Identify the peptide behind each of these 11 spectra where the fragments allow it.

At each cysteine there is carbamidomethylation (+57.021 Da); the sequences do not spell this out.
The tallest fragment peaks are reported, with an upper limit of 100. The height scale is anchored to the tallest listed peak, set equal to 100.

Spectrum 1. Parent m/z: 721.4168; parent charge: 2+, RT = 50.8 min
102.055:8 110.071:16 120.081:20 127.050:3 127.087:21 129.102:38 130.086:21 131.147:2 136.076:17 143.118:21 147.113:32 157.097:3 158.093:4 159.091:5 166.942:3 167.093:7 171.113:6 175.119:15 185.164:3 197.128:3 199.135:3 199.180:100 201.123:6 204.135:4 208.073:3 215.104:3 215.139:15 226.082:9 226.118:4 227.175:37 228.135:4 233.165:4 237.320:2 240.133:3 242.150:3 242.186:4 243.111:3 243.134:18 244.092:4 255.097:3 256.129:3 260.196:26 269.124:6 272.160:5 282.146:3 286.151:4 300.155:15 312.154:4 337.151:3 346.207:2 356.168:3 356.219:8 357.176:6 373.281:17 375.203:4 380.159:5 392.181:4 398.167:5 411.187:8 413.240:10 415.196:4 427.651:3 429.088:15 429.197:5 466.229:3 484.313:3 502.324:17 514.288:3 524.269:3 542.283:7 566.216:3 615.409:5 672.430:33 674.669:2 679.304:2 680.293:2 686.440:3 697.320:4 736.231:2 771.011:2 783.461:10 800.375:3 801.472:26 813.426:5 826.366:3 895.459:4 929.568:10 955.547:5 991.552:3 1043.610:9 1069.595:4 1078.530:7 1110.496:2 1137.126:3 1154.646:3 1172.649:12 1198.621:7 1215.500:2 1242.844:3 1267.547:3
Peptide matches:
  [Carbamyl]-ILENKEGLELLK - 99%
Precursor mass error: +0.2 ppm
From protein: Alpha-enolase (ENO1, P06733)
Taxon: Homo sapiens
Explained peaks: y1 at 147.11 | y2 at 260.20 | y3 at 373.28 | y4 at 502.32 | y5 at 615.41 | y6 at 672.43 | y7 at 801.47 | y8 at 929.57 | y9 at 1043.61 | y10 at 1172.65 | b1 at 157.10 | y1-NH3 at 130.09 | y4-H2O at 484.31 | y7-H2O at 783.46 | y10-H2O at 1154.65 | a1 at 129.10 | a2 at 242.19 | internal-EGL-H2O at 282.15 | internal-EGL at 300.16 | internal-LEL at 356.22 | internal-LEN at 357.18 | internal-GLEL at 413.24 | internal-EGLE at 429.20 | imm(E) at 102.06

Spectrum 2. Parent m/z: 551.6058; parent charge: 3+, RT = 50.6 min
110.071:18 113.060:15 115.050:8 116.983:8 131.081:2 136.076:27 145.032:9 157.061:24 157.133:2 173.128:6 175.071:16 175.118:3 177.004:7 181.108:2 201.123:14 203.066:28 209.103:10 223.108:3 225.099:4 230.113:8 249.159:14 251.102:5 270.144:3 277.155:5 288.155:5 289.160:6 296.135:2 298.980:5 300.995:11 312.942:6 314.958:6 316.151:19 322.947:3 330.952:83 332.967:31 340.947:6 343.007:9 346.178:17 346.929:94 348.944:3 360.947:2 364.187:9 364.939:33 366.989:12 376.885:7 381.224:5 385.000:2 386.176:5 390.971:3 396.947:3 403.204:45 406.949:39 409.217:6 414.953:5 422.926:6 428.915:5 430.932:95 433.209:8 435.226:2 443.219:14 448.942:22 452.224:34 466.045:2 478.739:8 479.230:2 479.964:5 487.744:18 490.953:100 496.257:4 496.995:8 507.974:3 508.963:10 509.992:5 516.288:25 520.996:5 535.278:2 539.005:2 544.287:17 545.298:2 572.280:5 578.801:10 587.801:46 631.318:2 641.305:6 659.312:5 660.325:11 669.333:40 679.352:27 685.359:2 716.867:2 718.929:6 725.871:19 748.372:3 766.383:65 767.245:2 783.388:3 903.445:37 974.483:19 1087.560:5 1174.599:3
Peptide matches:
  SDLYSLAHSYLGGGGR - 99%
Precursor mass error: +0.1 ppm
From protein: Nuclear protein 1 (NUPR1, O60356)
Taxon: Homo sapiens
Explained peaks: y1 at 175.12 | y3 at 289.16 | y4 at 346.18 | y5 at 403.20 | y6 at 516.29 | y7 at 679.35 | y8 at 766.38 | y9 at 903.45 | y9++ at 452.22 | y10 at 974.48 | y10++ at 487.74 | y11 at 1087.56 | y11++ at 544.29 | y12 at 1174.60 | y12++ at 587.80 | y13++ at 669.33 | y14++ at 725.87 | y15++ at 783.39 | b2 at 203.07 | b3 at 316.15 | y5-NH3 at 386.18 | y8-H2O at 748.37 | y9-H2O++ at 443.22 | y10-H2O++ at 478.74 | y10-NH3++ at 479.23 | y11-H2O++ at 535.28 | y12-H2O++ at 578.80 | y13-H2O++ at 660.33 | y14-H2O++ at 716.87 | a2 at 175.07 | a3 at 288.16 | internal-GG at 115.05 | internal-SL-CO at 173.13 | internal-AH-CO at 181.11 | internal-SL at 201.12 | internal-AH at 209.10 | internal-YS-CO at 223.11 | internal-HS at 225.10 | internal-LY-CO at 249.16 | internal-YS at 251.10 | internal-LY at 277.16 | internal-AHS at 296.14 | internal-LYS at 364.19 | internal-SLAH at 409.22 | internal-YSLA at 435.23 | imm(H) at 110.07 | imm(Y) at 136.08

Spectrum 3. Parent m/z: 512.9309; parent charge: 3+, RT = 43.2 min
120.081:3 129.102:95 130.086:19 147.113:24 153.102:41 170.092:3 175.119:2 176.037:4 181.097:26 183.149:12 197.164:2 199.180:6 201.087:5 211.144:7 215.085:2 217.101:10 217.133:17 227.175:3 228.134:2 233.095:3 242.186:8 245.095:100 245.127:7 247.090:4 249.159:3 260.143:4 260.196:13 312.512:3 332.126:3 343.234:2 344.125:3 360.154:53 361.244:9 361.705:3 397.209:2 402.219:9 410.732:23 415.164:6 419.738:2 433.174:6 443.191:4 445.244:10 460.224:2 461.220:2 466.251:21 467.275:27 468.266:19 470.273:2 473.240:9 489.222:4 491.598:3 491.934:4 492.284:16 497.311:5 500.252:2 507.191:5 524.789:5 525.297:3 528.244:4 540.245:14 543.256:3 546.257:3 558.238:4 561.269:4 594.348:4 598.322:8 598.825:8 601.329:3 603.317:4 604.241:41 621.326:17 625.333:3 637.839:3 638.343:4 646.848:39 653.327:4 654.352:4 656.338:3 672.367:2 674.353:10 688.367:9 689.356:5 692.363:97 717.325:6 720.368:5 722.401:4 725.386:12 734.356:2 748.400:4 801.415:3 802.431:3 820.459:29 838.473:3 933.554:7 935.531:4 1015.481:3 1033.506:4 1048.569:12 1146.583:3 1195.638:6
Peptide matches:
  PM[Oxidation]PFDIKAEMTLK - 99%
Precursor mass error: -1.2 ppm
From protein: Carbonyl reductase [NADPH] 3 (CBR3, O75828)
Taxon: Homo sapiens
Explained peaks: y1 at 147.11 | y2 at 260.20 | y3 at 361.24 | y4 at 492.28 | y5 at 621.33 | y6 at 692.36 | y7 at 820.46 | y7++ at 410.73 | y8++ at 467.28 | y9 at 1048.57 | y9++ at 524.79 | y10 at 1195.64 | y10++ at 598.32 | y11++ at 646.85 | y12++ at 720.37 | b2 at 245.10 | b5 at 604.24 | b6 at 717.33 | y1-H2O at 129.10 | y1-NH3 at 130.09 | y2-H2O at 242.19 | y3-H2O at 343.23 | y5-H2O at 603.32 | y6-H2O at 674.35 | y7-NH3++ at 402.22 | y11-H2O++ at 637.84 | y12-CH4SO++ at 688.37 | b2-CH4SO at 181.10 | b5-CH4SO at 540.25 | b6-CH4SO at 653.33 | a2 at 217.10 | precursor-CH4SO+++ at 491.60 | internal-AE at 201.09 | internal-MT-H2O at 215.09 | internal-PF-CO at 217.13 | internal-MT at 233.10 | internal-PF at 245.13 | internal-AEM at 332.13 | internal-PFD at 360.15 | internal-AEMT at 433.17 | internal-KAEM at 460.22 | internal-PFDI at 473.24 | internal-M[Oxidation]PFD at 507.19 | internal-PFDIK at 601.33 | internal-PFDIKA at 672.37 | imm(F) at 120.08 | precursor-CH4SO+++ 13C at 491.93 | y10++ 13C at 598.83 | y11-H2O++ 13C at 638.34

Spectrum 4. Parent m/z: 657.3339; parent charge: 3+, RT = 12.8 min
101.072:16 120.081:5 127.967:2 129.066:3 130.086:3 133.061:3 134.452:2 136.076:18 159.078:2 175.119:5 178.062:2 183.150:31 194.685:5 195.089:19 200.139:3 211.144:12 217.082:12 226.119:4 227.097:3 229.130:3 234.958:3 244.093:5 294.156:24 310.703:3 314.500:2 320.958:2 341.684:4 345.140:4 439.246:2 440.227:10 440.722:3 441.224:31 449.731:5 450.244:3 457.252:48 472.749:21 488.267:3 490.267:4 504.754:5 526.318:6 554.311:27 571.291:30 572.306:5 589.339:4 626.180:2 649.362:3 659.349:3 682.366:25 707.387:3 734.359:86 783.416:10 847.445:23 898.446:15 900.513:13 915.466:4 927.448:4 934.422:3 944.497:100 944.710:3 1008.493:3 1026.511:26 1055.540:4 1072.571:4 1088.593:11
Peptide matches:
  [Carbamyl]-HLFLQTDQPIYNPGQR - 99%
Precursor mass error: -0.4 ppm
Explained peaks: y1 at 175.12 | y4 at 457.25 | y4++ at 229.13 | y5 at 571.29 | y6 at 734.36 | y7 at 847.45 | y8 at 944.50 | y8++ at 472.75 | y9 at 1072.57 | b2 at 294.16 | b3 at 441.22 | b4 at 554.31 | b5 at 682.37 | b5++ at 341.68 | b6 at 783.42 | b7 at 898.45 | b7++ at 449.73 | b8 at 1026.51 | y4-NH3 at 440.23 | y9-NH3 at 1055.54 | b7-H2O++ at 440.72 | b8-H2O at 1008.49 | b8-H2O++ at 504.75 | a4 at 526.32 | internal-PI-CO at 183.15 | internal-PI at 211.14 | internal-TD at 217.08 | internal-QP at 226.12 | internal-DQ at 244.09 | internal-QTD at 345.14 | internal-FLQT at 490.27 | imm(Q) at 101.07 | imm(F) at 120.08 | imm(Y) at 136.08

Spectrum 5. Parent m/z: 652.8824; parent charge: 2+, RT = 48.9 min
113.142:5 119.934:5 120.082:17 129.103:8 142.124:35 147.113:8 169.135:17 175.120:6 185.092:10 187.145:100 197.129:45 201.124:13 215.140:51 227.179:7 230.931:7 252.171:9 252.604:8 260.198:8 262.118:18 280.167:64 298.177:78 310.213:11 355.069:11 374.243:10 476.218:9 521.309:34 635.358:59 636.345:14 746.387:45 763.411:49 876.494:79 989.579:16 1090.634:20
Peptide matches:
  LTTILQNFNLK - 99%
Precursor mass error: +0.2 ppm
Explained peaks: y1 at 147.11 | y2 at 260.20 | y3 at 374.24 | y4 at 521.31 | y5 at 635.36 | y6 at 763.41 | y7 at 876.49 | y8 at 989.58 | y9 at 1090.63 | b2 at 215.14 | y1-H2O at 129.10 | y6-NH3 at 746.39 | b2-H2O at 197.13 | b3-H2O at 298.18 | a2 at 187.15 | internal-NF at 262.12 | imm(F) at 120.08

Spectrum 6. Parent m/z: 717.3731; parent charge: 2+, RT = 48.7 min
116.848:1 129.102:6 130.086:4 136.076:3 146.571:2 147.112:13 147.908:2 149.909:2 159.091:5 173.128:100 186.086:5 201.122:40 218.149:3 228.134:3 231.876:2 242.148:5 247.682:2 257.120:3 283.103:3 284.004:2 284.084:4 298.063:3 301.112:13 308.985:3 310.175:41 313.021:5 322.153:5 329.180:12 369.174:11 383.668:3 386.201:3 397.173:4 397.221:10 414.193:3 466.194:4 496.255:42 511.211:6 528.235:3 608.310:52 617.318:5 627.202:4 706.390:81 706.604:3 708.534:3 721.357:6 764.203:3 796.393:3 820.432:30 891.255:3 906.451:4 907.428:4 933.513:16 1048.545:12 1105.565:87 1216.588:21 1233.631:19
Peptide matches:
  SLQGDLNPLWYK - 99%
Precursor mass error: -2.4 ppm
From protein: Protein kintoun (DNAAF2, Q9NVR5)
Taxon: Homo sapiens
Explained peaks: y1 at 147.11 | y2 at 310.18 | y3 at 496.26 | y5 at 706.39 | y6 at 820.43 | y7 at 933.51 | y8 at 1048.55 | y9 at 1105.57 | y10 at 1233.63 | y10++ at 617.32 | b2 at 201.12 | b3 at 329.18 | b4 at 386.20 | y1-H2O at 129.10 | y1-NH3 at 130.09 | y10-NH3 at 1216.59 | y10-H2O++ at 608.31 | b4-NH3 at 369.17 | a2 at 173.13 | internal-QG at 186.09 | internal-LN at 228.13 | internal-LQ at 242.15 | internal-QGD at 301.11 | internal-PLW at 397.22 | imm(Y) at 136.08 | imm(W) at 159.09

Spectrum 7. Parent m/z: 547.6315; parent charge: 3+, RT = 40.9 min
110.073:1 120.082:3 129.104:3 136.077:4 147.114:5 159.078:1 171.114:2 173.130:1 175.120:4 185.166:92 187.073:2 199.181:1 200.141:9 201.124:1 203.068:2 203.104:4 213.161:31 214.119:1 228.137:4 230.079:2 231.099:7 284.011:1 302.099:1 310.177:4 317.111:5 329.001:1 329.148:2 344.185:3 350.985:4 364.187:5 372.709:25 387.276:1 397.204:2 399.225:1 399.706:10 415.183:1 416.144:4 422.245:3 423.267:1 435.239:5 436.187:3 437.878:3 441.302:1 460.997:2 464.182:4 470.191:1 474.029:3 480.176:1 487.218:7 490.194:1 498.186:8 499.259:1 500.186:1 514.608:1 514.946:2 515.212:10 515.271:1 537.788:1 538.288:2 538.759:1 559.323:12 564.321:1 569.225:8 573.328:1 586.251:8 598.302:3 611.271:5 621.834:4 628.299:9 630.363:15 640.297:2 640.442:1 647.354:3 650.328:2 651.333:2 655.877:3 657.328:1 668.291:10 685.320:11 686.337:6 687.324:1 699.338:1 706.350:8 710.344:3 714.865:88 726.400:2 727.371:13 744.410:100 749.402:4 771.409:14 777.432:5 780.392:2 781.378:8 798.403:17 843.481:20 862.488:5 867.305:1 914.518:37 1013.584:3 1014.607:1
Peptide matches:
  VIGEDNVAVPSHLYK - 99%
Precursor mass error: +9.6 ppm
From protein: Nuclease EXOG, mitochondrial (EXOG, Q9Y2C4)
Taxon: Homo sapiens
Explained peaks: y1 at 147.11 | y2 at 310.18 | y3 at 423.27 | y5 at 647.35 | y6 at 744.41 | y6++ at 372.71 | y7 at 843.48 | y7++ at 422.25 | y8 at 914.52 | y9 at 1013.58 | y10++ at 564.32 | y11++ at 621.83 | y13++ at 714.87 | y14++ at 771.41 | y14+++ at 514.61 | b2 at 213.16 | b4 at 399.23 | b6 at 628.30 | b7 at 727.37 | b8 at 798.40 | y1-H2O at 129.10 | y6-H2O at 726.40 | y13-NH3++ at 706.35 | b6-NH3 at 611.27 | b7-NH3 at 710.34 | b8-H2O at 780.39 | b8-NH3 at 781.38 | a2 at 185.17 | internal-GE-CO at 159.08 | internal-IG at 171.11 | internal-GE at 187.07 | internal-NV at 214.12 | internal-DN at 230.08 | internal-GED at 302.10 | internal-DNV at 329.15 | internal-IGED at 415.18 | internal-GEDN at 416.14 | internal-PSHL at 435.24 | internal-PSHLY at 598.30 | imm(H) at 110.07 | imm(Y) at 136.08 | y14+++ 13C at 514.95

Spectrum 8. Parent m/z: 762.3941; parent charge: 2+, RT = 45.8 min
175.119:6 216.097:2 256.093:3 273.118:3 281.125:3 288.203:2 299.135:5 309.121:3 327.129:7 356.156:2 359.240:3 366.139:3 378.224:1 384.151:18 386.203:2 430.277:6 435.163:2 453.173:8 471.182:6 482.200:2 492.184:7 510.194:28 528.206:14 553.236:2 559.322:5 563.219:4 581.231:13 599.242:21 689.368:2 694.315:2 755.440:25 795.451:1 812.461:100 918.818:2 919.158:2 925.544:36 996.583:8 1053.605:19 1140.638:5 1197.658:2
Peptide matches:
  [Gln->pyro-Glu]-QGSAGSGAIGPVEAAIR - 99%
Precursor mass error: -0.2 ppm
From protein: BolA-like protein 1 (BOLA1, Q9Y3E2)
Taxon: Homo sapiens
Explained peaks: y1 at 175.12 | y2 at 288.20 | y3 at 359.24 | y4 at 430.28 | y5 at 559.32 | y7 at 755.44 | y8 at 812.46 | y9 at 925.54 | y10 at 996.58 | y11 at 1053.61 | y12 at 1140.64 | y13 at 1197.66 | b3 at 256.09 | b4 at 327.13 | b5 at 384.15 | b6 at 471.18 | b7 at 528.21 | b8 at 599.24 | b4-H2O at 309.12 | b5-H2O at 366.14 | b6-H2O at 453.17 | b7-H2O at 510.19 | b8-H2O at 581.23 | b9-H2O at 694.32 | a4 at 299.14 | a5 at 356.16 | internal-GSA at 216.10 | internal-GSAG at 273.12

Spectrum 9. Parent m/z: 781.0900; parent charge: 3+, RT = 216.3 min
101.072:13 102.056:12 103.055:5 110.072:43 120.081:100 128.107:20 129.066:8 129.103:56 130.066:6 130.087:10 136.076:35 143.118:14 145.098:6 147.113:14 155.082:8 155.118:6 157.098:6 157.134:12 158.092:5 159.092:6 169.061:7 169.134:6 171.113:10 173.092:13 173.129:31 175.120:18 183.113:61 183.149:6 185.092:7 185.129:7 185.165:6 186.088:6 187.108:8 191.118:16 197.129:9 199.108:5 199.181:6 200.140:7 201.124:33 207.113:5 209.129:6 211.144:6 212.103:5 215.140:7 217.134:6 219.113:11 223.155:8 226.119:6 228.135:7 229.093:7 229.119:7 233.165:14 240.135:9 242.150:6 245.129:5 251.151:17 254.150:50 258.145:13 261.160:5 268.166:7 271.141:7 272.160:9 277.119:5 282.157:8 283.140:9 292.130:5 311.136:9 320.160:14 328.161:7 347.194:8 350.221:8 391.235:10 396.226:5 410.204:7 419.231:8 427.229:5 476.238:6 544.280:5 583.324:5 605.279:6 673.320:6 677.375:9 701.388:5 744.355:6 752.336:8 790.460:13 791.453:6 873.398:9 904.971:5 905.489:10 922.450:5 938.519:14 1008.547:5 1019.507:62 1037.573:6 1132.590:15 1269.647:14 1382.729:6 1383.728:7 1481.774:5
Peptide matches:
  VTAFIGN[Deamidated]GVVIHLPGLFEEAEK - 75%
  VTAFIGNGVVIHLPGLFEEAEK picked at isotope +1 - 20%
A deamidated peptide is hard to tell from a heavier isotope of the unmodified one.
From protein: Adenylosuccinate synthetase isozyme 2 (ADSS2, P30520)
Taxon: Homo sapiens
Explained peaks (first sequence): y1 at 147.11 | y3 at 347.19 | y4 at 476.24 | y5 at 605.28 | y6 at 752.34 | y8 at 922.45 | y9 at 1019.51 | y10 at 1132.59 | y11 at 1269.65 | y12 at 1382.73 | y13 at 1481.77 | y17++ at 905.49 | b2 at 201.12 | b3 at 272.16 | b4 at 419.23 | y1-H2O at 129.10 | y1-NH3 at 130.09 | y2-H2O at 258.15 | y2-NH3++ at 130.07 | b2-H2O at 183.11 | b3-H2O at 254.15 | b8-NH3 at 744.36 | b14-H2O++ at 701.39 | a2 at 173.13 | a4 at 391.24 | internal-IG-CO at 143.12 | internal-TA-CO at 145.10 | internal-PG at 155.08 | internal-GV at 157.10 | internal-IG at 171.11 | internal-TA at 173.09 | internal-LP-CO at 183.15 | internal-AF-CO at 191.12 | internal-LP at 211.14 | internal-AF at 219.11 | internal-IH-CO at 223.16 | internal-FI-CO at 233.17 | internal-IH at 251.15 | internal-FI at 261.16 | internal-LPG at 268.17 | internal-FE at 277.12 | internal-TAF at 320.16 | internal-VIH at 350.22 | internal-PGLFE at 544.28 | internal-PGLFEE at 673.32 | imm(E) at 102.06 | imm(H) at 110.07 | imm(F) at 120.08 | y12 13C at 1383.73

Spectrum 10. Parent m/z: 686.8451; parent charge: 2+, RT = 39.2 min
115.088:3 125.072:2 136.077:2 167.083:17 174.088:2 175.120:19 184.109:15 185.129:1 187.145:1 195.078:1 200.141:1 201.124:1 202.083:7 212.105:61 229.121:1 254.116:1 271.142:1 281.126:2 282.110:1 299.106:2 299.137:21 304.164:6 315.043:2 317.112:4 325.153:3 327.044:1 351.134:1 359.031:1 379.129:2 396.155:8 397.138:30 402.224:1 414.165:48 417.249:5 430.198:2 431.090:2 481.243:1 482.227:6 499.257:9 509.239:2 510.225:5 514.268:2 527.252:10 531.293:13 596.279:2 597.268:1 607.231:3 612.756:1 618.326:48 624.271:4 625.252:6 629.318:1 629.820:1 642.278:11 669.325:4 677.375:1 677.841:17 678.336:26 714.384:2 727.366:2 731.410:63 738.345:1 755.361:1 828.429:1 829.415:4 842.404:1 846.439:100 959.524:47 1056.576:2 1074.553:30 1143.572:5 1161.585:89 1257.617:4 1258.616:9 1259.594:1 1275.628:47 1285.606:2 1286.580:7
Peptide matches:
  PNSDIDLSNLER - 99%
Precursor mass error: +9.2 ppm
From protein: Large ribosomal subunit protein mL38 (MRPL38, Q96DV4)
Taxon: Homo sapiens
Explained peaks: y1 at 175.12 | y2 at 304.16 | y3 at 417.25 | y4 at 531.29 | y5 at 618.33 | y6 at 731.41 | y7 at 846.44 | y8 at 959.52 | y9 at 1074.55 | y10 at 1161.59 | y11 at 1275.63 | b2 at 212.11 | b3 at 299.14 | b4 at 414.17 | b5 at 527.25 | b6 at 642.28 | b7 at 755.36 | b8 at 842.40 | y4-NH3 at 514.27 | y6-NH3 at 714.38 | y7-H2O at 828.43 | y7-NH3 at 829.42 | y10-H2O at 1143.57 | y11-H2O at 1257.62 | y11-H2O++ at 629.32 | b2-NH3 at 195.08 | b3-H2O at 281.13 | b3-NH3 at 282.11 | b4-H2O at 396.16 | b4-NH3 at 397.14 | b5-H2O at 509.24 | b5-NH3 at 510.23 | b6-H2O at 624.27 | b6-NH3 at 625.25 | a2 at 184.11 | a3 at 271.14 | a5 at 499.26 | a7 at 727.37 | precursor-H2O++ at 677.84 | precursor-NH3++ at 678.34 | internal-NS-CO at 174.09 | internal-LS at 201.12 | internal-NS at 202.08 | internal-DI at 229.12 | internal-NSD at 317.11 | internal-NSDI at 430.20 | y11-H2O++ 13C at 629.82

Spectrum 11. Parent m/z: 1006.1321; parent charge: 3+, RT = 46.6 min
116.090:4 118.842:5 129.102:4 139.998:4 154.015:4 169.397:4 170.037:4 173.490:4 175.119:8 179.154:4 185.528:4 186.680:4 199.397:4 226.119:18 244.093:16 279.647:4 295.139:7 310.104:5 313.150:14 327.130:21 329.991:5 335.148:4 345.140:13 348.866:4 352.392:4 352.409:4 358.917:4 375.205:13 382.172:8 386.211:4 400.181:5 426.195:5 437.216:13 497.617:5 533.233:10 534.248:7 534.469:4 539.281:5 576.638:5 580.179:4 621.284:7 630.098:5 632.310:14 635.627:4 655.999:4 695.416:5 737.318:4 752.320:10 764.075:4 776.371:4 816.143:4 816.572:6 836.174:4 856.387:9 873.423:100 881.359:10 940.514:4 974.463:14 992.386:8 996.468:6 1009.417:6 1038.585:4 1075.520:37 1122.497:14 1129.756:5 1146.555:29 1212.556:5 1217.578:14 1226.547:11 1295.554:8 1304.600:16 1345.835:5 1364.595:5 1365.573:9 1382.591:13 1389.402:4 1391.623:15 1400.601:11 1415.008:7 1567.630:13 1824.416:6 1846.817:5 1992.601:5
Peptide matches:
  MGPPGTGFHGSTVSSPQSSAATTPGSPSLCR - 90%
Precursor mass error: -2.3 ppm
From protein: Tensin-1 (TNS1, Q9HBL0)
Taxon: Homo sapiens
Explained peaks: y1 at 175.12 | y2 at 335.15 | y5 at 632.31 | y7 at 776.37 | y8 at 873.42 | y8++ at 437.22 | y9 at 974.46 | y10 at 1075.52 | y11 at 1146.56 | y12 at 1217.58 | b13 at 1226.55 | b15 at 1400.60 | y8-NH3 at 856.39 | b15-H2O at 1382.59 | internal-SPQ-H2O at 295.14 | internal-SPQ at 313.15 | internal-SSPQ at 400.18 | internal-PGSPS at 426.20 | internal-PGSPSL at 539.28

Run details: The sample originates from Homo sapiens. Frag. method: HCD.